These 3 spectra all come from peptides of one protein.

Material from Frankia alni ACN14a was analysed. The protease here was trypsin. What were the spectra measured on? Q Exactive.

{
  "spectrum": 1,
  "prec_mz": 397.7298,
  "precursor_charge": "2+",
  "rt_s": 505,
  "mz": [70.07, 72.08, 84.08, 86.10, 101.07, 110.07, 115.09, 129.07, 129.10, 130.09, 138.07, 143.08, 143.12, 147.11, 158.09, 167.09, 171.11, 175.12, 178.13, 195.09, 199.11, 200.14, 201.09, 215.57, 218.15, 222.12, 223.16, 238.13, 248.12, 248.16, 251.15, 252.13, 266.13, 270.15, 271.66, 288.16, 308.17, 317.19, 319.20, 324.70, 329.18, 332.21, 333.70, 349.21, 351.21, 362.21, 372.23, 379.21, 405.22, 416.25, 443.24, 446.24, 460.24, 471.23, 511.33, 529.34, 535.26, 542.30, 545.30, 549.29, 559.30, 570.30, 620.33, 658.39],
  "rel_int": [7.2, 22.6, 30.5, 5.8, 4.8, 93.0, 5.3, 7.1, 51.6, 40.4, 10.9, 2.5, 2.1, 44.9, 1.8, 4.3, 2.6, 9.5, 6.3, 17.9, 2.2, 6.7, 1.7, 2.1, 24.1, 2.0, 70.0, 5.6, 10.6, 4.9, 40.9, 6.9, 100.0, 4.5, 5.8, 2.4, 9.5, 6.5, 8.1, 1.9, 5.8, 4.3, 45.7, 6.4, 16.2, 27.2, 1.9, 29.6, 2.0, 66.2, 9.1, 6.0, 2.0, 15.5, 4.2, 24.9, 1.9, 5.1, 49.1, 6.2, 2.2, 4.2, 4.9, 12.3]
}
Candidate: AGHIPTAK
Assignment confidence: 99%
Lower-ranked matches: none
Explained peaks:
mz,ion
70.07,Imm-P
84.08,Imm-K-NH3
86.10,Imm-L/I
101.07,a2
110.07,Imm-H
129.07,b2
129.10,y1-H2O
130.09,y1-NH3
147.11,y1
167.09,int GH-CO
171.11,int PT-CO
195.09,int GH
199.11,int PT
200.14,y2-H2O
218.15,y2
238.13,a3
248.12,b3-H2O
252.13,int PTA-H2O
266.13,b3
270.15,int PTA
308.17,int GHI
319.20,y3
324.70,y6-H2O^2
333.70,y6^2
351.21,a4
362.21,y7^2
379.21,b4
405.22,int GHIP
416.25,y4
511.33,y5-H2O
529.34,y5
559.30,b6-H2O
Looks chimeric with: HLVEAAR [z=2] - y1 175.12, b2 251.15, y3 317.19, y4 446.24, y5 545.30, y6 658.39

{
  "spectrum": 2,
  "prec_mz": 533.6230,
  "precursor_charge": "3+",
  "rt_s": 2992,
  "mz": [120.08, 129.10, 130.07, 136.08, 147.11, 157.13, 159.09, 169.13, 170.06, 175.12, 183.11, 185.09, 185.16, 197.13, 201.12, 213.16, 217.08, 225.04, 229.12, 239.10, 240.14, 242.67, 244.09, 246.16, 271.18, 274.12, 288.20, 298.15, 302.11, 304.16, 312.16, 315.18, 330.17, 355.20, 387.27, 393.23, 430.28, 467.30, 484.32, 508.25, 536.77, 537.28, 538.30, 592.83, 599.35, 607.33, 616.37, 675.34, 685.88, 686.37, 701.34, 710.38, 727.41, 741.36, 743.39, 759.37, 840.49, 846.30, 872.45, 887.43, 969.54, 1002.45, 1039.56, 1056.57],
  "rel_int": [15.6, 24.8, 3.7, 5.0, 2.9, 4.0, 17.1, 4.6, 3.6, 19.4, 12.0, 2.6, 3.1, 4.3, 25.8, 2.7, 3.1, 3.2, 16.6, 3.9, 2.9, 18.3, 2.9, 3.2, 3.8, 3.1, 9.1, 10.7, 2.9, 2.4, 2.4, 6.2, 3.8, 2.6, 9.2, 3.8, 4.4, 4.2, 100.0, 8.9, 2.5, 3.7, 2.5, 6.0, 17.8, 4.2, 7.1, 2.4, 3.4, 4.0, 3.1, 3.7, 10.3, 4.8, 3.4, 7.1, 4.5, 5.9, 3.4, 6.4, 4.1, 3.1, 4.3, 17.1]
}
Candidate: LDWKSELQDPVIR
Assignment confidence: 99%
Lower-ranked matches: none
Explained peaks:
mz,ion
159.09,Imm-W
169.13,int PV-CO
175.12,y1
185.16,int VI-CO
197.13,int PV
201.12,a2
213.16,int VI
217.08,int SE
229.12,b2
242.67,y4^2
244.09,int QD
271.18,y2-NH3
274.12,int DW-CO
288.20,y2
302.11,int DW
312.16,int DPV
315.18,int WK
330.17,int SEL
355.20,y6-H2O^2
387.27,y3
467.30,y4-NH3
484.32,y4
592.83,y10^2
599.35,y5
685.88,y11^2
686.37,y11^2 13C
710.38,y6-NH3
727.41,y6
741.36,b6-H2O
743.39,y12^2
759.37,b6
840.49,y7
872.45,b7
969.54,y8
1056.57,y9

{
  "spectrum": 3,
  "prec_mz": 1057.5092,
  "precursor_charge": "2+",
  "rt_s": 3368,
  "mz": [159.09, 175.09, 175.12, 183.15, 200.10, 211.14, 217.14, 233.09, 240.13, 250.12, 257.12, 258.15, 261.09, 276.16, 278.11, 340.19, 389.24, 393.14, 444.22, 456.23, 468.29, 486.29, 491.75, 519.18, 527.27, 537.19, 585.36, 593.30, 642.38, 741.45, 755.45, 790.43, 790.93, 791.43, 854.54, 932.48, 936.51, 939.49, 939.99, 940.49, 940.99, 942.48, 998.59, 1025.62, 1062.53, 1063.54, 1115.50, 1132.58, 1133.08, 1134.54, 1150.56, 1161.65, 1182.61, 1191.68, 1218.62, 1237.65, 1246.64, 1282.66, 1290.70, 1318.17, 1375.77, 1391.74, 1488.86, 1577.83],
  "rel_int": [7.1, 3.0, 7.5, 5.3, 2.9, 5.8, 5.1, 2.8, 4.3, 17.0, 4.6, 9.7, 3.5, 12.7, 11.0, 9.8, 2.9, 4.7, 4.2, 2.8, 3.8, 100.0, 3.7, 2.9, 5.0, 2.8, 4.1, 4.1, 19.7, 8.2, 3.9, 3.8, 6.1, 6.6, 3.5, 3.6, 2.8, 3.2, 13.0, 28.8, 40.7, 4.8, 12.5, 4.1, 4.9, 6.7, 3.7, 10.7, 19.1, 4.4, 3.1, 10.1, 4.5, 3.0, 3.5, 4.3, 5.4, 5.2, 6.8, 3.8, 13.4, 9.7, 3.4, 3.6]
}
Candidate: NYDGSWTEYGSLVGVPIEK
Assignment confidence: 99%
Lower-ranked matches: none
Explained peaks:
mz,ion
159.09,Imm-W
183.15,int PI-CO
211.14,int PI
250.12,a2
258.15,y2-H2O
261.09,b2-NH3
276.16,y2
278.11,b2
340.19,int PIE
389.24,y3
393.14,b3
468.29,y4-H2O
486.29,y4
519.18,b5-H2O
537.19,b5
585.36,y5
642.38,y6
741.45,y7
854.54,y8
998.59,y10
1161.65,y11
1290.70,y12
1391.74,y13
1577.83,y14

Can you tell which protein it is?
Sulfurtransferase (FRAAL0943, Q0RS56).

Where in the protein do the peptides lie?
LDWKSELQDPVIR (39-51), AGHIPTAK (181-188), NYDGSWTEYGSLVGVPIEK (251-269).

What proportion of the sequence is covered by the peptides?
Coverage: 40 of 271 residues, 15%.